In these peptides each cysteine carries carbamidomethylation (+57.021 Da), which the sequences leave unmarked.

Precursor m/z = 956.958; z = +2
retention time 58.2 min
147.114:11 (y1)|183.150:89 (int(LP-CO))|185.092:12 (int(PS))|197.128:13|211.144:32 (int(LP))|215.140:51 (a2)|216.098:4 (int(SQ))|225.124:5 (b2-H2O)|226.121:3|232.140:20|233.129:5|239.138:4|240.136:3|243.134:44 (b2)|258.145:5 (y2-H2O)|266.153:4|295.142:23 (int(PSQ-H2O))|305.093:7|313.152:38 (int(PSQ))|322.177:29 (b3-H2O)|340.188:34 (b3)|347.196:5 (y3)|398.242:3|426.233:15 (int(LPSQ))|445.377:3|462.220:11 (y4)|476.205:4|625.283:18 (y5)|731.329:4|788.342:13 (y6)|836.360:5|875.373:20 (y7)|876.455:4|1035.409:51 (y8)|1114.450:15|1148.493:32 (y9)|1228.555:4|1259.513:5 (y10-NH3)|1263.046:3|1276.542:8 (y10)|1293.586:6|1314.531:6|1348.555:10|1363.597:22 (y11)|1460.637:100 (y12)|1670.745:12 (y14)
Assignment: ELPLPSQICSYYDAEK
Confidence in the match: 99%
Formula: C85H129N19O29S | Calculated monoisotopic mass: 1911.8924 Da | Explained intensity: 84% | Bonds covered: 13 of 15 | Source protein: Adenylyl cyclase-associated protein (SMACR_01847, A0A8S9A8E0) | Protein's organism: Sordaria macrospora | Measured neutral mass: 1911.901 Da | Order not fixed by the main ion series: E1-L2, A14-E15

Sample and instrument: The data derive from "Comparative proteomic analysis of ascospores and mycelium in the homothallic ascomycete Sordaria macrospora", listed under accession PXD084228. The analysed material came from Sordaria macrospora. Proteins were proteolysed with trypsin. Setup: Q Exactive HF, HCD.